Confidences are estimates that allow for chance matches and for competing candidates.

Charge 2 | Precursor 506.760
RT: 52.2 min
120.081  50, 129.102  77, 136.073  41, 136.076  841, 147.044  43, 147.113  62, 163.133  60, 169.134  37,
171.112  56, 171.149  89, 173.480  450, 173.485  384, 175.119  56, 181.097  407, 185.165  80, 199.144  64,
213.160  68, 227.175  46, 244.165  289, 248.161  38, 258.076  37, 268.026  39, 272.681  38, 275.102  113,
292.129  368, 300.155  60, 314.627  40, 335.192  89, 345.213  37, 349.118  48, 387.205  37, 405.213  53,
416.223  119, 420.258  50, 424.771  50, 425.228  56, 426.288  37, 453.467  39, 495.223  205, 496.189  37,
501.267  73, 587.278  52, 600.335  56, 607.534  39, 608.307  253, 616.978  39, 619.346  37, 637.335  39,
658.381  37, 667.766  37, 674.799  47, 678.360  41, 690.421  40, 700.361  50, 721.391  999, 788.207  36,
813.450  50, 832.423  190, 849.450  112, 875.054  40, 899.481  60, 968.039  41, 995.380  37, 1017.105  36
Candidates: {"YQLLC[Carbamidomethyl]STK": 0.99}
Mods: carbamidomethylation on C5; Share of listed intensity explained: 52%; Cleavages seen: 7 of 7; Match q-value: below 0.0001; Observed mass: 1011.505 Da; Order not fixed by the main ion series: none
Annotation:
- y1+, 147.113
- y2+, 248.161
- y3+, 335.192
- y4+, 495.223
- y5+, 608.307
- y6+, 721.391
- y7+, 849.450
- y7++, 425.228
- b2+, 292.129
- b3+, 405.213
- y1-H2O+, 129.102
- y7-NH3+, 832.423
- y7-H2O++, 416.223
- b2-NH3+, 275.102
- b3-H2O+, 387.205
- b4-NH3+, 501.267
- internal LL, 227.175
- internal C[Carbamidomethyl]ST, 349.118
- Y immonium, 136.076

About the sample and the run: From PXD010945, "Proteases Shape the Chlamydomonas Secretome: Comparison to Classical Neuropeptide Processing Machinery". Sample source (organism): Chlamydomonas reinhardtii. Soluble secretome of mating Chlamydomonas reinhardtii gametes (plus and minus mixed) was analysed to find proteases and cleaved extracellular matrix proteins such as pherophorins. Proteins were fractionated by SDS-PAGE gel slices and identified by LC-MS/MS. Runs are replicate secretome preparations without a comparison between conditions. Sample conditions: material: soluble secretome of mating gametes; extract: SDS-PAGE gel slice, tryptic digest. Cleaved with trypsin. Which instrument and fragmentation? Orbitrap Fusion and HCD.